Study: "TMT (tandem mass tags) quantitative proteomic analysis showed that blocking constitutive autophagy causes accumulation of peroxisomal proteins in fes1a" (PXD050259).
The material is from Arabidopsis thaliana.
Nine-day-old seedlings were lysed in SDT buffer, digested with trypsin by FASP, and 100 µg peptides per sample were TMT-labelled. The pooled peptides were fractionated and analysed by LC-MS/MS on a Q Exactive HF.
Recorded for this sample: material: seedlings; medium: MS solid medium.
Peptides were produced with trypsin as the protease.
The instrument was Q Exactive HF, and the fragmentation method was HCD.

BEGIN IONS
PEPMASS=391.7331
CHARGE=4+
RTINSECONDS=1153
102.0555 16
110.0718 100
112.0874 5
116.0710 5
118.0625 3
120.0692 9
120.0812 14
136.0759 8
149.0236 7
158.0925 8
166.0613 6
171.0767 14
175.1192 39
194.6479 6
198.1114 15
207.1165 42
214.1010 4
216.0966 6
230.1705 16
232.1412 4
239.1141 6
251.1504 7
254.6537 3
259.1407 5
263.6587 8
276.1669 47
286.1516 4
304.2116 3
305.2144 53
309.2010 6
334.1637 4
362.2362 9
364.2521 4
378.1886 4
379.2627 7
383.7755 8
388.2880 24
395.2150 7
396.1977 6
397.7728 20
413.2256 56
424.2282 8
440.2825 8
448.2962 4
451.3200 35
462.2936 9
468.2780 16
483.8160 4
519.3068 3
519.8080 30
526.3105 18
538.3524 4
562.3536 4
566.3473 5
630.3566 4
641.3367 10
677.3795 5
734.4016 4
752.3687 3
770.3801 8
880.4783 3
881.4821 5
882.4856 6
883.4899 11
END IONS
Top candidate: (+304.21)-GK(+304.21)EDIHTR - 99%
Calculated monoisotopic mass: 1562.9026 Da
Error: +0.5 ppm
Bonds covered: 7 of 7
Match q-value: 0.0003
Measured neutral mass: 1562.903 Da
Stretches of unproven order: none
Interpreted peaks:
| m/z | ion |
|---|---|
| 110.0718 | immonium H |
| 413.2256 | y3 |
| 305.2144 | cleaved tag |
| 276.1669 | y2 |
| 207.1165 | y3++ |
| 175.1192 | y1 |
| 519.8080 | b4++ |
| 397.7728 | b2++ |
| 526.3105 | y4 |
| 102.0555 | immonium E |
| 198.1114 | y3-H2O++ |
| 641.3367 | y5 |
| 462.2936 | b3++ |
| 362.2362 | b1 |
| 263.6587 | y4++ |
| 770.3801 | y6 |
| 158.0925 | y1-NH3 |
| 395.2150 | y3-H2O |
| 251.1504 | internal IH |
| 396.1977 | y3-NH3 |
| 239.1141 | internal HT |
| 112.0874 | immonium R-NH3 |
| 677.3795 | internal K(+304.21)ED |
| 259.1407 | y2-NH3 |
| 562.3536 | internal K(+304.21)E |
| 254.6537 | y4-H2O++ |
| 752.3687 | y6-H2O |